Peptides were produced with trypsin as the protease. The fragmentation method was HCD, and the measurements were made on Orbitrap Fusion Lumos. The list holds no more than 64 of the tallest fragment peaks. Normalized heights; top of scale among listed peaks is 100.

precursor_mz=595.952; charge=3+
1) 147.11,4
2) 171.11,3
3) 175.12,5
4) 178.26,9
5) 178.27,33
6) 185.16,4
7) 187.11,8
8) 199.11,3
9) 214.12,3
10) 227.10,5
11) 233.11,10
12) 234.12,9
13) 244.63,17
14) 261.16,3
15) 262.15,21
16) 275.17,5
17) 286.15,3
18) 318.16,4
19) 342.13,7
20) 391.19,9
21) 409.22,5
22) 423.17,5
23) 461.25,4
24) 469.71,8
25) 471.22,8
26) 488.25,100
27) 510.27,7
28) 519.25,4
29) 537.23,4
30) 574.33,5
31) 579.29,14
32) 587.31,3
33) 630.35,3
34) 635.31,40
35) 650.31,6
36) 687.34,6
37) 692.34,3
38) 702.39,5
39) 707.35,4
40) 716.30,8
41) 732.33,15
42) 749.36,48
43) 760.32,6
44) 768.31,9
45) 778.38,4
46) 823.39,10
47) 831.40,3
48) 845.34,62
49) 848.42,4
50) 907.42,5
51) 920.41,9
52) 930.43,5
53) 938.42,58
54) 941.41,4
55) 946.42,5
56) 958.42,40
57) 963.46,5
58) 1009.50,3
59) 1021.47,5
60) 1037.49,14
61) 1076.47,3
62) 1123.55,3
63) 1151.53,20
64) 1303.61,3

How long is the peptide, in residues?
Length: 16 residues.

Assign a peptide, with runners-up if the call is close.
AVTHTSPEDVNFPESR
Estimated probability: 0.99

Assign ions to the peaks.
488.25 is y4 | 938.42 is b9 | 749.36 is y6 | 635.31 is y5 | 262.15 is y2 | 1151.53 is b11 | 244.63 is y4 2+ | 732.33 is y6-NH3 | 579.29 is b6-H2O | 1037.49 is b10 | 823.39 is b8 | 920.41 is b9-H2O | 391.19 is y3 | 469.71 is b9 2+ | 471.22 is y4-NH3 | 510.27 is b5 | 342.13 is internal PED | 409.22 is b4 | 175.12 is y1 | 963.46 is y8 | 946.42 is y8-NH3 | 227.10 is internal PE | 318.16 is y5 2+ | 848.42 is y7 | 519.25 is b10 2+ | 171.11 is b2 | 199.11 is internal PE-CO | 831.40 is y7-NH3 | 214.12 is internal VN

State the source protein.
Tubulin-specific chaperone D (TBCD, A0A096NTQ7, Papio anubis), residues 800 to 815.

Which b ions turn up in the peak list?
b2, b4, b5, b8, b9, b10 and b11.

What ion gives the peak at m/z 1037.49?
m/z 1037.49 is b10: the first 10 residues (AVTHTSPEDV), charge 1+.